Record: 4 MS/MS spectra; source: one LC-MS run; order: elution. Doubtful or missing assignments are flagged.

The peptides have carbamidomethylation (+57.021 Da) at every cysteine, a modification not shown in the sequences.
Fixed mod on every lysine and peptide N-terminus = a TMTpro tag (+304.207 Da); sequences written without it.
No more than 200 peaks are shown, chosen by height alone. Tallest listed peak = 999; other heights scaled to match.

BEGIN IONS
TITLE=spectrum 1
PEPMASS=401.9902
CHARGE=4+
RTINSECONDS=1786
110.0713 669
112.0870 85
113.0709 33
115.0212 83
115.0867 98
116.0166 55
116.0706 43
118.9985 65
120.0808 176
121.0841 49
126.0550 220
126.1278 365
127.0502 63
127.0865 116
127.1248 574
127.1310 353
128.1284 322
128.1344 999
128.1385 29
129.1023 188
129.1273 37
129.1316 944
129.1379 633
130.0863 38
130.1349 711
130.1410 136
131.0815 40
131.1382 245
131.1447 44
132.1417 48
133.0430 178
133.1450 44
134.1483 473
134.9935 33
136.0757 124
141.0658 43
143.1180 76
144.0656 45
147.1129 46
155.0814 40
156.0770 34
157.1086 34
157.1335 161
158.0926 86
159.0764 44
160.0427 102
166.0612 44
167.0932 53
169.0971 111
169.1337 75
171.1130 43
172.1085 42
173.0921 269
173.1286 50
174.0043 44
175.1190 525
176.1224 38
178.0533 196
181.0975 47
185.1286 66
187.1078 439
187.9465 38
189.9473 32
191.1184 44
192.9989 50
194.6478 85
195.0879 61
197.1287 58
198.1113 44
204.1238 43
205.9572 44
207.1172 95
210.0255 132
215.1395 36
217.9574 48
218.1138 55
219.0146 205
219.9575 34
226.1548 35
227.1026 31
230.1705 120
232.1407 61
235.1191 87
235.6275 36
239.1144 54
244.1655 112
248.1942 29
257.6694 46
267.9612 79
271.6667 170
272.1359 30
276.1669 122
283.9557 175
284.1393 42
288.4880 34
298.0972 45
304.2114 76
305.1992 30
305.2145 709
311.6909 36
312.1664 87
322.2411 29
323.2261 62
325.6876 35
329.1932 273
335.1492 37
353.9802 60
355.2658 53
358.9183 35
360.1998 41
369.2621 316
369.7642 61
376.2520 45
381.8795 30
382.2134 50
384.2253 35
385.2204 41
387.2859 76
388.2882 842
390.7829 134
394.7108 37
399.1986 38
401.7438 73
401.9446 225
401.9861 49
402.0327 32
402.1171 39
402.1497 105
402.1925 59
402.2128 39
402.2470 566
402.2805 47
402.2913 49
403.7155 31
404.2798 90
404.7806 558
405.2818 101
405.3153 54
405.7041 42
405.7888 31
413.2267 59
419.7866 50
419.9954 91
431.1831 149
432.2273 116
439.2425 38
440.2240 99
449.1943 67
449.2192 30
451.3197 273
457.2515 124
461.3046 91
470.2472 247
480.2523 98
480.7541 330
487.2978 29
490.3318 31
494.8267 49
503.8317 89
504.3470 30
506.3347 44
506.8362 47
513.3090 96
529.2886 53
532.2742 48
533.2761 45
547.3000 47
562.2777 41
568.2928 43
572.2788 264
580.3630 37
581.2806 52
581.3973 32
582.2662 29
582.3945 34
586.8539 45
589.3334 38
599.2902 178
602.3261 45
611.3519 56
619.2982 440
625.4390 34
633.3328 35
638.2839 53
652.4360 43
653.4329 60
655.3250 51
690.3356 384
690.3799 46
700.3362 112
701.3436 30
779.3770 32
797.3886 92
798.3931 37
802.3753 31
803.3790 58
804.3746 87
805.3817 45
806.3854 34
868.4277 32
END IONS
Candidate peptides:
1) KAPTEGHTR, firm, 99%
Error: +1.6 ppm
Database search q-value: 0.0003
Taxon: Mus musculus
Measured neutral mass: 1603.932 Da
Identified fragments:
m/z 175.1190: y1
m/z 276.1669: y2
m/z 413.2267: y3
m/z 207.1172: y3++
m/z 470.2472: y4
m/z 235.6275: y4++
m/z 599.2902: y5
m/z 700.3362: y6
m/z 797.3886: y7
m/z 399.1986: y7++
m/z 868.4277: y8
m/z 369.2621: b1++
m/z 404.7806: b2++
m/z 503.8317: b4++
m/z 157.1086: y1-H2O
m/z 158.0926: y1-NH3
m/z 198.1113: y3-H2O++
m/z 581.2806: y5-H2O
m/z 582.2662: y5-NH3
m/z 779.3770: y7-H2O
m/z 494.8267: b4-H2O++
m/z 110.0713: imm. H
m/z 112.0870: imm. R-NH3
m/z 305.2145: cleaved tag
m/z 126.1278: tag reporter
m/z 127.1248: tag reporter
m/z 127.1310: tag reporter
m/z 128.1284: tag reporter
m/z 128.1344: tag reporter
m/z 128.1385: tag reporter
m/z 129.1273: tag reporter
m/z 129.1316: tag reporter
m/z 129.1379: tag reporter
m/z 130.1349: tag reporter
m/z 130.1410: tag reporter
m/z 131.1382: tag reporter
m/z 131.1447: tag reporter
m/z 132.1417: tag reporter
m/z 133.1450: tag reporter
m/z 134.1483: tag reporter
m/z 176.1224: y1 isotope
m/z 369.7642: b1++ isotope
m/z 405.2818: b2++ isotope
m/z 701.3436: y6 isotope
m/z 798.3931: y7 isotope

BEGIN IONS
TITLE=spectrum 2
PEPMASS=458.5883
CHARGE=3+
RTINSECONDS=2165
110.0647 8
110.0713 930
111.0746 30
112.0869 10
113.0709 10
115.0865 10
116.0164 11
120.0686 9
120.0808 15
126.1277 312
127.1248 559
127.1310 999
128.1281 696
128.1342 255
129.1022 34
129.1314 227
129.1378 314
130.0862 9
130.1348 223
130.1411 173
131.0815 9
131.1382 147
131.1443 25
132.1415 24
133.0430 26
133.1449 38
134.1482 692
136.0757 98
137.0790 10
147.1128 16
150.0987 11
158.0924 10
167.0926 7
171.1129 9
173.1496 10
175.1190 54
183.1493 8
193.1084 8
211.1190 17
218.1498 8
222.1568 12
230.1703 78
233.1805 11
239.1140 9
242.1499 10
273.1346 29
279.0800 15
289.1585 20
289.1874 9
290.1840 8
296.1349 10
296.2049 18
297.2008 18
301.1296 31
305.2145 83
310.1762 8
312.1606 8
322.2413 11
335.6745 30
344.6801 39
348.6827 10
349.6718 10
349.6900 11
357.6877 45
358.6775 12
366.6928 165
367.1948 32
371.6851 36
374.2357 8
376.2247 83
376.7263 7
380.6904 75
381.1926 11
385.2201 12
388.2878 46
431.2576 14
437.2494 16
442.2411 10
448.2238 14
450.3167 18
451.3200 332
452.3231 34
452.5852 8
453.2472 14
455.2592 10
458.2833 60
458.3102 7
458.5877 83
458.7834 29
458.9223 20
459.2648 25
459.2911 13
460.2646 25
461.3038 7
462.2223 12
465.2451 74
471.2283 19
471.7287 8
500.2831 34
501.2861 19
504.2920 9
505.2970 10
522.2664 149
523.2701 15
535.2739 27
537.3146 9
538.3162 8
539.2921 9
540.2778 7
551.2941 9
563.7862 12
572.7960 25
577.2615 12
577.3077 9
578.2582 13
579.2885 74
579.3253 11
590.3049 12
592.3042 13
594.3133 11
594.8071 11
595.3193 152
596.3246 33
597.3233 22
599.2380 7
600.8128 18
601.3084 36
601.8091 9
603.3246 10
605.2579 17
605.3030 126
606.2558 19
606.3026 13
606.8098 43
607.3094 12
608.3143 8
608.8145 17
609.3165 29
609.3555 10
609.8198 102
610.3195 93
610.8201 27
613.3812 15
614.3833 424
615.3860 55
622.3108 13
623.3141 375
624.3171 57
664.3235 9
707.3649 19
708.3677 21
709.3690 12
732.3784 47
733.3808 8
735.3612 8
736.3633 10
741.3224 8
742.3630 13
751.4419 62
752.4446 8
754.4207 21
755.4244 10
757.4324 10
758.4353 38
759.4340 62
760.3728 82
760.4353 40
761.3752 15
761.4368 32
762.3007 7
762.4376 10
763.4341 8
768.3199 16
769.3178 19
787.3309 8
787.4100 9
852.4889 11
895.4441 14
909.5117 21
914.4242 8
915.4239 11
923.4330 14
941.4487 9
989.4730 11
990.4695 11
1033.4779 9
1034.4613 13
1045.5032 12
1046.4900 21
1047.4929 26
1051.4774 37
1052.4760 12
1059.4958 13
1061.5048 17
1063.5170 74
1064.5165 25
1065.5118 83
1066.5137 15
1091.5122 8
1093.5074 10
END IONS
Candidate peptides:
1) CGGWSAK, fair, 80%
Measured neutral mass: 1372.743 Da
Identified fragments:
m/z 451.3200: y1
m/z 852.4889: y5
m/z 909.5117: y6
m/z 455.2592: y6++
m/z 465.2451: b1
m/z 522.2664: b2
m/z 579.2885: b3
m/z 923.4330: b6
m/z 437.2494: a1
m/z 551.2941: a3
m/z 895.4441: a6
m/z 452.5852: prec-H2O+++
m/z 458.5877: prec+++
m/z 133.0430: imm. C(cam)
m/z 305.2145: cleaved tag
m/z 126.1277: tag reporter
m/z 127.1248: tag reporter
m/z 127.1310: tag reporter
m/z 128.1281: tag reporter
m/z 128.1342: tag reporter
m/z 129.1314: tag reporter
m/z 129.1378: tag reporter
m/z 130.1348: tag reporter
m/z 130.1411: tag reporter
m/z 131.1382: tag reporter
m/z 131.1443: tag reporter
m/z 132.1415: tag reporter
m/z 133.1449: tag reporter
m/z 134.1482: tag reporter
m/z 452.3231: y1 isotope
m/z 458.9223: prec+++ isotope
m/z 523.2701: b2 isotope

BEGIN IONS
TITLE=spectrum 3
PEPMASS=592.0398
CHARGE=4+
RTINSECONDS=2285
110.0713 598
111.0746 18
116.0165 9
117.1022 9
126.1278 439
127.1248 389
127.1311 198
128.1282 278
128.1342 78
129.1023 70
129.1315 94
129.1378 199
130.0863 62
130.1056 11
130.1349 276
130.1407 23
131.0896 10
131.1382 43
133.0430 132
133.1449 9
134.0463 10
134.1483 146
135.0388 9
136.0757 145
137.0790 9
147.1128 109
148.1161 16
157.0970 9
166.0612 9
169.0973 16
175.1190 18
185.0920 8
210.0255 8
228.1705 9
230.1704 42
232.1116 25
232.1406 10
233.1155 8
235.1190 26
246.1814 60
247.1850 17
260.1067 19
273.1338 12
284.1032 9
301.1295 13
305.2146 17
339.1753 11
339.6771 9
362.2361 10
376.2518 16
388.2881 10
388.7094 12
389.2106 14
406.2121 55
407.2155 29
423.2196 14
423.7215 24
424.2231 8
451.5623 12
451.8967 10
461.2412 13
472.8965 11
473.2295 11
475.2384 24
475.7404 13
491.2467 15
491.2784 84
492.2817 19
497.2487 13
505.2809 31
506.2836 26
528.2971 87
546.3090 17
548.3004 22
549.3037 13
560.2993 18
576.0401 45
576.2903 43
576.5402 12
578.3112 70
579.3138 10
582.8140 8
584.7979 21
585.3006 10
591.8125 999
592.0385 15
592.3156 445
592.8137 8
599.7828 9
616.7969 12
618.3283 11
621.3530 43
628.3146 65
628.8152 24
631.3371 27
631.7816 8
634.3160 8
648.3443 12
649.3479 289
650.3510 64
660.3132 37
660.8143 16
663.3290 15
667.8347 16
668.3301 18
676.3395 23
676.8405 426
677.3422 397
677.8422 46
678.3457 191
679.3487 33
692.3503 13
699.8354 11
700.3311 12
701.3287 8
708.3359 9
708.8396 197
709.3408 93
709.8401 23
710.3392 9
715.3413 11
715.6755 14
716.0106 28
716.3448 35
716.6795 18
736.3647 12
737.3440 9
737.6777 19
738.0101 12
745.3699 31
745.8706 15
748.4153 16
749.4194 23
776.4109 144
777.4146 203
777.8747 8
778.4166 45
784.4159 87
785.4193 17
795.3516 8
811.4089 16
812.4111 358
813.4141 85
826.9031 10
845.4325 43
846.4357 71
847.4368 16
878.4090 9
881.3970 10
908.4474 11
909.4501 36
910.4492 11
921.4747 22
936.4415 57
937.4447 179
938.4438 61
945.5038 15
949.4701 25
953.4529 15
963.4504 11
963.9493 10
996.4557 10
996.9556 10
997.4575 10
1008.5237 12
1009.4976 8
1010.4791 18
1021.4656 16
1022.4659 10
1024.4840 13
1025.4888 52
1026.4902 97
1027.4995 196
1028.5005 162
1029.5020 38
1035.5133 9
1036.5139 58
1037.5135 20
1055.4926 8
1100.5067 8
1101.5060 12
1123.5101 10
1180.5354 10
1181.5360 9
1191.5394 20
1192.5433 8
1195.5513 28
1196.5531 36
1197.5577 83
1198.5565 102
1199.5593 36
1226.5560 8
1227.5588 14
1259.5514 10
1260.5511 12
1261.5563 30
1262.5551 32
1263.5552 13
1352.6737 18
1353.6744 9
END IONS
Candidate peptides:
1) ADSAYHPSCTCKM[+15.9949]GR, firm, 99%
Error: +1.3 ppm
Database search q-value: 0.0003
Taxon: Mus musculus
Measured neutral mass: 2364.130 Da
Identified fragments:
m/z 175.1190: y1
m/z 232.1406: y2
m/z 616.7969: y7++
m/z 660.3132: y8++
m/z 708.8396: y9++
m/z 472.8965: y9+++
m/z 376.2518: b1
m/z 491.2784: b2
m/z 578.3112: b3
m/z 649.3479: b4
m/z 812.4111: b5
m/z 949.4701: b6
m/z 475.2384: b6++
m/z 584.7979: y7-CH4SO++
m/z 628.3146: y8-CH4SO++
m/z 1352.6737: y9-CH4SO
m/z 676.8405: y9-CH4SO++
m/z 699.8354: y9-H2O++
m/z 700.3311: y9-NH3++
m/z 560.2993: b3-H2O
m/z 631.3371: b4-H2O
m/z 621.3530: a4
m/z 784.4159: a5
m/z 921.4747: a6
m/z 576.0401: prec-CH4SO++++
m/z 592.0385: prec++++
m/z 110.0713: imm. H
m/z 133.0430: imm. C(cam)
m/z 136.0757: imm. Y
m/z 305.2146: cleaved tag
m/z 126.1278: tag reporter
m/z 127.1248: tag reporter
m/z 127.1311: tag reporter
m/z 128.1282: tag reporter
m/z 128.1342: tag reporter
m/z 129.1315: tag reporter
m/z 129.1378: tag reporter
m/z 130.1349: tag reporter
m/z 130.1407: tag reporter
m/z 131.1382: tag reporter
m/z 133.1449: tag reporter
m/z 134.1483: tag reporter
m/z 111.0746: imm. H isotope
m/z 134.0463: imm. C(cam) isotope
m/z 137.0790: imm. Y isotope
m/z 473.2295: y9+++ isotope
m/z 475.7404: b6++ isotope
m/z 492.2817: b2 isotope
m/z 576.2903: prec-CH4SO++++ isotope
m/z 576.5402: prec-CH4SO++++ 2nd isotope
m/z 579.3138: b3 isotope
m/z 585.3006: y7-CH4SO++ isotope
m/z 628.8152: y8-CH4SO++ isotope
m/z 650.3510: b4 isotope
m/z 660.8143: y8++ isotope
m/z 677.3422: y9-CH4SO++ isotope
m/z 677.8422: y9-CH4SO++ 2nd isotope
m/z 709.3408: y9++ isotope
m/z 709.8401: y9++ 2nd isotope
m/z 710.3392: y9++ 3rd isotope
m/z 785.4193: a5 isotope
m/z 813.4141: b5 isotope
m/z 1353.6744: y9-CH4SO isotope

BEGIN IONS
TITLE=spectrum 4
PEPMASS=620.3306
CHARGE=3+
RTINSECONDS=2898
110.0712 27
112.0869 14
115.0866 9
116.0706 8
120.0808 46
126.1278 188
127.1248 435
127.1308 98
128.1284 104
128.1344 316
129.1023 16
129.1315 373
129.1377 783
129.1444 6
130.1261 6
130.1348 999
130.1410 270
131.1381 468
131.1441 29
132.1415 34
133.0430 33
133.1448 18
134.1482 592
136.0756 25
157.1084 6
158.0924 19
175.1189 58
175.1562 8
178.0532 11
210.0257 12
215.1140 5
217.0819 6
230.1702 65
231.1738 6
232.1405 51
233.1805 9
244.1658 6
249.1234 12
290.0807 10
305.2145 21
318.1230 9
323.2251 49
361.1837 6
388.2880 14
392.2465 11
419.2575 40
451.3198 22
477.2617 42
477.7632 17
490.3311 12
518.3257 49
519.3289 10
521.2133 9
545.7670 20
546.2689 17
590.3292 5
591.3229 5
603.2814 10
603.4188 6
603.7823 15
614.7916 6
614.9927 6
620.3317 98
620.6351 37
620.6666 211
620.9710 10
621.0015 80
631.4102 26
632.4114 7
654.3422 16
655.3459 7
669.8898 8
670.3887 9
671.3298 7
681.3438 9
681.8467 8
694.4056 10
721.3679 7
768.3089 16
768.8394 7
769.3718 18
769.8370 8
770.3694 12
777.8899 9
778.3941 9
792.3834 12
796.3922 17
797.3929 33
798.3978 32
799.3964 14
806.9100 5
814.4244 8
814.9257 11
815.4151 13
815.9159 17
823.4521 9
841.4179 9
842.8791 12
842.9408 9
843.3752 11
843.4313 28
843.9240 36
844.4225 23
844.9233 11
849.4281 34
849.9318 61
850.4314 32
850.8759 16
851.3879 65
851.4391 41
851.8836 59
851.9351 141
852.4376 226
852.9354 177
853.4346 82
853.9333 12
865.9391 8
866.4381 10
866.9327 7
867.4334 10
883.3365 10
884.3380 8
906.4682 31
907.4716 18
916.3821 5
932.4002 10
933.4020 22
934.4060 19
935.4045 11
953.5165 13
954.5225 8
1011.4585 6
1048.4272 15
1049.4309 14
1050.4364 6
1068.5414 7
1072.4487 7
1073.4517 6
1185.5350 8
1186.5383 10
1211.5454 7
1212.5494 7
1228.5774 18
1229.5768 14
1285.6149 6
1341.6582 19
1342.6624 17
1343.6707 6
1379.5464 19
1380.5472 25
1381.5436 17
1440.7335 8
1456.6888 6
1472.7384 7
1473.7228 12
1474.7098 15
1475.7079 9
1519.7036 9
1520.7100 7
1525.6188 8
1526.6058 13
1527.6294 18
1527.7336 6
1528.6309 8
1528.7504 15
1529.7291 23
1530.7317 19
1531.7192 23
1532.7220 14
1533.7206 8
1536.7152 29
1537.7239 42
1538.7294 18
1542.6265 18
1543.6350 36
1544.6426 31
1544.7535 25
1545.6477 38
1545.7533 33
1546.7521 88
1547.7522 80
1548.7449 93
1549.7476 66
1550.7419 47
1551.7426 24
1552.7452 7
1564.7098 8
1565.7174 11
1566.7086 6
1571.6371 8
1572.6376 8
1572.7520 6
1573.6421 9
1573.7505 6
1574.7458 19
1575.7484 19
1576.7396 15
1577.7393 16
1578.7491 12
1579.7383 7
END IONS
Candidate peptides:
1) NVICDKCEGR, firm, 99%
Error: +0.7 ppm
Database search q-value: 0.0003
Measured neutral mass: 1857.970 Da
Identified fragments:
m/z 175.1189: y1
m/z 232.1405: y2
m/z 361.1837: y3
m/z 521.2133: y4
m/z 953.5165: y5
m/z 477.2617: y5++
m/z 1068.5414: y6
m/z 1228.5774: y7
m/z 614.7916: y7++
m/z 1341.6582: y8
m/z 671.3298: y8++
m/z 1440.7335: y9
m/z 419.2575: b1
m/z 518.3257: b2
m/z 631.4102: b3
m/z 906.4682: b5
m/z 669.8898: b6++
m/z 814.4244: b8++
m/z 842.9408: b9++
m/z 157.1084: y1-H2O
m/z 158.0924: y1-NH3
m/z 215.1140: y2-NH3
m/z 1211.5454: y7-NH3
m/z 490.3311: a2
m/z 603.4188: a3
m/z 620.3317: prec+++
m/z 112.0869: imm. R-NH3
m/z 133.0430: imm. C(cam)
m/z 305.2145: cleaved tag
m/z 126.1278: tag reporter
m/z 127.1248: tag reporter
m/z 127.1308: tag reporter
m/z 128.1284: tag reporter
m/z 128.1344: tag reporter
m/z 129.1315: tag reporter
m/z 129.1377: tag reporter
m/z 129.1444: tag reporter
m/z 130.1348: tag reporter
m/z 130.1410: tag reporter
m/z 131.1381: tag reporter
m/z 131.1441: tag reporter
m/z 132.1415: tag reporter
m/z 133.1448: tag reporter
m/z 134.1482: tag reporter
m/z 477.7632: y5++ isotope
m/z 519.3289: b2 isotope
m/z 620.6666: prec+++ isotope
m/z 621.0015: prec+++ 2nd isotope
m/z 632.4114: b3 isotope
m/z 670.3887: b6++ isotope
m/z 814.9257: b8++ isotope
m/z 907.4716: b5 isotope
m/z 954.5225: y5 isotope
m/z 1212.5494: y7-NH3 isotope
m/z 1229.5768: y7 isotope
m/z 1342.6624: y8 isotope
m/z 1343.6707: y8 2nd isotope

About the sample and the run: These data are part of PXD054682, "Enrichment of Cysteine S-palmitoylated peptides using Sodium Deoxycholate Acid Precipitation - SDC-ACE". Species in the dataset: Acyrthosiphon pisum and Mus musculus. The sample: material: tissue membrane protein fraction (pooled TMT mix of six tissues); tmt channels: kidney, heart, brain, liver, brown adipose tissue, white adipose tissue (2 replicates each), tissue mixture; extract: SDC-ACE enriched de-palmitoylated peptides; method: TMTpro labelling, high pH RP fractionation, Orbitrap Exploris 480, HCD; fraction: high pH fraction 05. Proteolysis: trypsin. Spectra were acquired by HCD fragmentation.